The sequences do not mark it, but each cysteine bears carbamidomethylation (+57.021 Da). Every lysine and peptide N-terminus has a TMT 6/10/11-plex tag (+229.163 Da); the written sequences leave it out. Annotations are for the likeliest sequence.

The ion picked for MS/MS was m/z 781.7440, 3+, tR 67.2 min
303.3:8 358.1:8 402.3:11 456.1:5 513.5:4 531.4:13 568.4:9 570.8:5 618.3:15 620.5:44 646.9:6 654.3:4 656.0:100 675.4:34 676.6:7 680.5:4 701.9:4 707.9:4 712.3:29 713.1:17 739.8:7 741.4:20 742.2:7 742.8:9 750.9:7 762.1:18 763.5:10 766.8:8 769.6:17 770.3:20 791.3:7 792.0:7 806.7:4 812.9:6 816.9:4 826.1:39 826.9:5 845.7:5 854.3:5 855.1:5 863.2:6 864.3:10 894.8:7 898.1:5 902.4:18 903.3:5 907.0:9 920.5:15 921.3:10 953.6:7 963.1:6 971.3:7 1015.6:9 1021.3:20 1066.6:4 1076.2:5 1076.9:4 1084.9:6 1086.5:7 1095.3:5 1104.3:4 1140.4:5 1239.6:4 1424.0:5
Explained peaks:
303.3 → y2 +QR
402.3 → y3 +V
531.4 → y4 +E
618.3 → y5 +S
675.4 → y6 +G
762.1 → y7 +S
920.5 → y9 +GT
358.1 → b1 +Q
568.4 → b3 +PI
1239.6 → b9
620.5 → b9++
656.0 → b10++ +A
712.3 → b11++ +L
907.0 → b16++
1021.3 → b18++ +EV
902.4 → y9-H2O
1086.5 → y11-H2O
646.9 → b10-H2O++
826.1 → b14-H2O++
898.1 → b16-H2O++
1076.2 → b19-H2O++
Candidate sequences:
1) QPISSPWDVALGTSGSEVQR | 0.99
Modifications: only the fixed ones
Calculated monoisotopic mass: 2342.2069 Da
Precursor error: +1.4 ppm
Intensity explained: 58%
Cleavages seen: 11 of 19
Organism: Mus musculus
Measured neutral mass: 2342.210 Da
Order not shown by the fragments: P2-I3, S4-V9, G12-T13, Q19-R20

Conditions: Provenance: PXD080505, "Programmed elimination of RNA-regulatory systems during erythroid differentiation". Organisms in this study: Homo sapiens and Mus musculus. Sample details: material: sorted blood reticulocytes; method: TMT multiplexed, SPS-MS3 with FAIMS; fraction: BPRP fraction 07. Protease for the digest: trypsin. Fragmentation method: CID. Fragment masses are of low resolution, good to about 0.5 m/z.